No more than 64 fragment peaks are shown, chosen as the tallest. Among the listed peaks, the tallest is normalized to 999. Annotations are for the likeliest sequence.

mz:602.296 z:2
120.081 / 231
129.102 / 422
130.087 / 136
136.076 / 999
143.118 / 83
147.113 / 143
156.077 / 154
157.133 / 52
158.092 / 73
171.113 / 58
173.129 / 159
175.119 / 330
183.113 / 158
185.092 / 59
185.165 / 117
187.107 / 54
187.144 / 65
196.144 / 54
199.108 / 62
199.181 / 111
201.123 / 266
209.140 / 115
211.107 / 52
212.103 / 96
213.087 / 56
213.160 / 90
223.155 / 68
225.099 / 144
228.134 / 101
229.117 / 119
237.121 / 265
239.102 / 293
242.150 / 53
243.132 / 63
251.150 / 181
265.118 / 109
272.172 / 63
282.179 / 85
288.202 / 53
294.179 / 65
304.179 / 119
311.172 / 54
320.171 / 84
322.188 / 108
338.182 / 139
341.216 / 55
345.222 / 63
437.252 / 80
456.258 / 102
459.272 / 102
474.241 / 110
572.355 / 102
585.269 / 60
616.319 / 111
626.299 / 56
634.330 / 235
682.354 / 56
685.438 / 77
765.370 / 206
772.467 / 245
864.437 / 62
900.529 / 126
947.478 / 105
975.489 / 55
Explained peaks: y2 +YG 239.102, b2 +HL 251.150, b3 +A 322.188, b7 634.330, b8 +M 765.370, b9 +V 864.437, b3-H2O 304.179, b7-H2O 616.319, b10-H2O 947.478, b10-H2O++ 474.241, a2 223.155, PGG internal 212.103, LAP internal 282.179, imm. Y 136.076
Potential peptides:
#1 HLAPGGTMVTYG, probability 99%
Modifications: none
Calculated mass: 1202.5754 Da
Matched intensity: 33%
Bonds covered: 6 of 11
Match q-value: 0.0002
Protein's organism: Mus musculus
Cleavage: one end was not made by the enzyme
Order taken from the database: H1-L2, P4-T7, Y11-G12

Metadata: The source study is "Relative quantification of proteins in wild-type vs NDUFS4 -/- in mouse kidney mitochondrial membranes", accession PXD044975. In terms of species, the sample is from Mus musculus. Protein digestion was performed with trypsin. Instrument used: Q Exactive HF. Fragmentation used: HCD.